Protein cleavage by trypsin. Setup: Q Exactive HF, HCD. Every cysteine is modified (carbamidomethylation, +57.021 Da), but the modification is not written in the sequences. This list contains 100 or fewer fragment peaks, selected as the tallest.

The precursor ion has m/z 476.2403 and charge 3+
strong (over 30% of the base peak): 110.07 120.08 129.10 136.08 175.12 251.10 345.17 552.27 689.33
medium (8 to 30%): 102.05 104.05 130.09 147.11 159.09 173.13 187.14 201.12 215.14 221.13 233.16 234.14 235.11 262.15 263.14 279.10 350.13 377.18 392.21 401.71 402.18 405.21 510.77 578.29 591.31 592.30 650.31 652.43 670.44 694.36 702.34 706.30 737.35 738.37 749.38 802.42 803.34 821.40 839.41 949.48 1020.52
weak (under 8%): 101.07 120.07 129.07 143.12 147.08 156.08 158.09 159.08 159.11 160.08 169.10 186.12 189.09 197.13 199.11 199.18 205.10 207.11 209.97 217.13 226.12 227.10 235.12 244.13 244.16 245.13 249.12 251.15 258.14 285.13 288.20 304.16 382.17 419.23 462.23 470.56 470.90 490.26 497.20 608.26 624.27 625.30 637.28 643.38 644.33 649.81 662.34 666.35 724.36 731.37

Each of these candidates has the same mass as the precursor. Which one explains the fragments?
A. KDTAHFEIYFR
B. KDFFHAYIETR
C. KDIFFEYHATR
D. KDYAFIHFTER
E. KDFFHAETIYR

The answer is D. b and y ion matches: 5 for A, 5 for B, 4 for C, 15 for D and 4 for E.

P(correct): 0.99
Marked peaks: 102.05 E immonium | 110.07 H immonium | 120.08 F immonium | 136.08 Y immonium | 158.09 y1-NH3 | 175.12 y1 | 207.11 int. YA-CO | 221.13 int. FT-CO | 226.12 b2-H2O | 227.10 b2-NH3 | 235.11 int. YA | 244.13 b2 | 249.12 int. FT | 251.10 int. DY-CO | 251.15 int. IH | 279.10 int. DY | 285.13 int. HF | 304.16 y2 | 345.17 y5^2 | 350.13 int. DYA | 382.17 int. YAF | 401.71 y6^2 | 405.21 y3 | 470.56 precursor-NH3^3 | 470.90 precursor-NH3^3 isotope | 497.20 int. DYAF | 510.77 y8^2 | 552.27 y4 | 592.30 y9^2 | 608.26 b5-NH3 | 625.30 b5 | 649.81 y10^2 | 650.31 y10^2 isotope | 689.33 y5 | 802.42 y6 | 949.48 y7 | 1020.52 y8